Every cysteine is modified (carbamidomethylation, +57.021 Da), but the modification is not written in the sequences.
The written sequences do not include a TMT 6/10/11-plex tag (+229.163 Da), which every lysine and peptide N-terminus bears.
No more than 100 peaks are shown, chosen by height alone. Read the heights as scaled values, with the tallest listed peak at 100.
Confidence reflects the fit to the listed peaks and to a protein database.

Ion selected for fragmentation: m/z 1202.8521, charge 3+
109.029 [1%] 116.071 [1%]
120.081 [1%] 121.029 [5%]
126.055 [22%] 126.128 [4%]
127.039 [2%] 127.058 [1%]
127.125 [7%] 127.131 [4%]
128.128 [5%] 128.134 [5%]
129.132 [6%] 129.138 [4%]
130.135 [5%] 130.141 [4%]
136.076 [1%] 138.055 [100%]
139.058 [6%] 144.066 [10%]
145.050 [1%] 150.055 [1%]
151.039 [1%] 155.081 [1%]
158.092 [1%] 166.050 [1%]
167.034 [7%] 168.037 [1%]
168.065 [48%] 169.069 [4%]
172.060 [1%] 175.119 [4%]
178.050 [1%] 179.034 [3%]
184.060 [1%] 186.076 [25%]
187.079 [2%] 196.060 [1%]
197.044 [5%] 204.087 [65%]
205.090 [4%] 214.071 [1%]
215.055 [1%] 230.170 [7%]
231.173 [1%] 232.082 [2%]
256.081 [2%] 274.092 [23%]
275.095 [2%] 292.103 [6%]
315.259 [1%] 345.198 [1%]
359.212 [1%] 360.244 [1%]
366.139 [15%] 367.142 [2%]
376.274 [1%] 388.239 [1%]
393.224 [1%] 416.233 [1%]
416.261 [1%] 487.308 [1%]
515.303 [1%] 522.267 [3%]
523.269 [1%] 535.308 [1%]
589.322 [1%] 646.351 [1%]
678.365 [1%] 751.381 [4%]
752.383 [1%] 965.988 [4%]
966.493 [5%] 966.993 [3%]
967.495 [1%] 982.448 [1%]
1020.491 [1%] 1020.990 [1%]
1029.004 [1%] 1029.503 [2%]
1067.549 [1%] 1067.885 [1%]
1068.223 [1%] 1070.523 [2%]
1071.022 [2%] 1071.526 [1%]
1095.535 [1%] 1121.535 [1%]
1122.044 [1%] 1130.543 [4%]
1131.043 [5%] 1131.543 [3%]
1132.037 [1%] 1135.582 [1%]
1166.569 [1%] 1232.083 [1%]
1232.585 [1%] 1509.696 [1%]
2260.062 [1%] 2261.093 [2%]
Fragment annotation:
reporter ion	126.13
reporter ion	127.13
reporter ion	127.13
reporter ion	128.13
reporter ion	128.13
reporter ion	129.13
reporter ion	129.14
reporter ion	130.14
reporter ion	130.14
HexNAc fragment	138.06
HexNAc fragment M+1	139.06
HexNAc fragment	144.07
y1-NH3	158.09
HexNAc-2H2O	168.07
HexNAc-2H2O M+1	169.07
y1	175.12
HexNAc-H2O	186.08
HexNAc-H2O M+1	187.08
HexNAc	204.09
HexNAc M+1	205.09
tag ion	230.17
tag ion M+1	231.17
NeuAc-H2O	274.09
NeuAc-H2O M+1	275.10
NeuAc	292.10
HexHexNAc	366.14
HexHexNAc M+1	367.14
b2	388.24
b3	535.31
b5	751.38
b5 M+1	752.38
Y0++	1029.00
Y0++ M+1	1029.50
b8	1095.54
Y1++	1130.54
Y1++ M+1	1131.04
Y1++ M+2	1131.54
Y1++ M+3	1132.04
Y2++	1232.08
Y2++ M+1	1232.59
Y1	2260.06
ID: GTFTDCALAN[+1548.5448]MTEQIR picked at isotope +1
Estimated confidence: 90%
Elemental formula: C142[13C]4H238N27[15N]O72S2 | Calculated mass: 3604.5369 Da | Cleavages seen: 5 of 15 | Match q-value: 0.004 | Protein: Collagen alpha-2(VI) chain (COL6A2, P12110) | Species: Homo sapiens

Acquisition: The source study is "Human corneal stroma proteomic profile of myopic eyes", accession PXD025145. Sample organism: Homo sapiens. Lenticule stroma pooled, SDT lysis, FASP trypsin digestion, TMT labelling (6 channels), high-pH reversed-phase fractionation; nano-LC C18, Q Exactive positive mode, data-dependent top-10 HCD. Conditions of this sample: run type: fraction series; material: corneal stroma tissue (surgical lenticule); clinical group: myopia; tmt channels: low myopia (3 pools) and high myopia (3 pools); fraction: fraction 5. Proteins were subjected to digestion with trypsin. Acquisition details: instrument Q Exactive, fragmentation HCD.